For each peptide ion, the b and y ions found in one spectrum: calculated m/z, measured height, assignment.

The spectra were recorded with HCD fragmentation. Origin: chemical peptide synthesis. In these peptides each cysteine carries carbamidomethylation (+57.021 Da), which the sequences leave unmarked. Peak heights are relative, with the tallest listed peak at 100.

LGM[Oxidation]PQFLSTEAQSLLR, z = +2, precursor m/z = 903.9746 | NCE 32
1004.537 / 100 (y9),
1489.801 / 80 (y13),
1117.621 / 70 (y10),
1264.690 / 69 (y11),
745.404 / 41 (y13 2+),
318.148 / 30 (b3),
917.505 / 29 (y8),
687.415 / 21 (y6),
816.457 / 17 (y7),
171.113 / 10 (b2),
175.119 / 10 (y1),
488.319 / 10 (y4),
1392.748 / 10 (y12),
616.378 / 7 (y5),
690.328 / 7 (b6),
288.203 / 6 (y2),
543.260 / 6 (b5),
803.412 / 5 (b7),
401.287 / 3 (y3),
818.922 / 2 (y14 2+),
415.201 / 1 (b4)

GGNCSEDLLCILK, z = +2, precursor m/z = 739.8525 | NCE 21
533.312 / 100 (y4),
1090.581 / 73 (y9),
147.113 / 63 (y1),
260.197 / 59 (y2),
646.396 / 53 (y5),
389.124 / 47 (b4),
682.831 / 47 (y11 2+),
874.507 / 47 (y7),
625.810 / 39 (y10 2+),
1003.549 / 39 (y8),
373.281 / 31 (y3),
946.393 / 25 (b9),
759.480 / 24 (y6),
1332.592 / 20 (b12),
229.093 / 18 (b3),
1250.612 / 18 (y10),
833.309 / 16 (b8),
476.156 / 14 (b5),
605.198 / 12 (b6),
720.225 / 12 (b7),
711.342 / 8 (y12 2+),
1106.424 / 8 (b10)

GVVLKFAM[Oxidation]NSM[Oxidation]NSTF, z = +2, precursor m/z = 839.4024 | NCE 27
256.166 / 100 (b3),
267.134 / 55 (y2),
715.450 / 42 (b7),
369.250 / 36 (b4),
706.339 / 34 (b13 2+),
644.413 / 28 (b6),
862.486 / 27 (b8),
976.528 / 21 (b9),
166.086 / 20 (y1),
1210.596 / 20 (b11),
1324.639 / 20 (b12),
157.097 / 18 (b2),
662.823 / 17 (b12 2+),
1063.560 / 15 (b10),
497.345 / 10 (b5),
532.284 / 9 (b10 2+),
1309.555 / 9 (y11),
963.355 / 8 (y8),
354.166 / 7 (y3),
605.802 / 7 (b11 2+),
615.244 / 7 (y5),
1411.671 / 7 (b13),
468.209 / 6 (y4),
756.863 / 5 (b14 2+),
816.319 / 5 (y7),
1422.639 / 5 (y12),
711.823 / 4 (y12 2+),
1181.460 / 4 (y10),
488.768 / 3 (b9 2+),
1034.392 / 3 (y9),
761.357 / 2 (y13 2+)

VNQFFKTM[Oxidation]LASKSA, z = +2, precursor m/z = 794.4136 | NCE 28
342.177 / 100 (b3),
392.214 / 75 (y4),
744.879 / 75 (y13 2+),
749.890 / 75 (b13 2+),
214.119 / 50 (b2),
305.182 / 50 (y3),
687.858 / 50 (y12 2+),
1196.613 / 50 (b10),
463.251 / 25 (y5),
489.246 / 25 (b4),
636.314 / 25 (b5),
824.418 / 25 (y8),
952.513 / 25 (y9),
1099.582 / 25 (y10),
1246.650 / 25 (y11)

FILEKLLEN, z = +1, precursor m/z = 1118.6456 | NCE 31
744.465 / 100 (b6),
261.160 / 64 (b2),
503.286 / 37 (b4),
857.549 / 31 (b7),
374.244 / 30 (b3),
616.366 / 28 (y5),
631.381 / 25 (b5),
986.592 / 19 (b8),
858.493 / 6 (y7)

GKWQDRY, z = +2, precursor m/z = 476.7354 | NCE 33
767.347 / 100 (y5),
581.268 / 40 (y4),
186.124 / 27 (b2),
338.182 / 13 (y2),
453.209 / 11 (y3),
182.081 / 9 (y1),
372.203 / 7 (b3),
448.225 / 5 (y6 2+),
384.177 / 2 (y5 2+)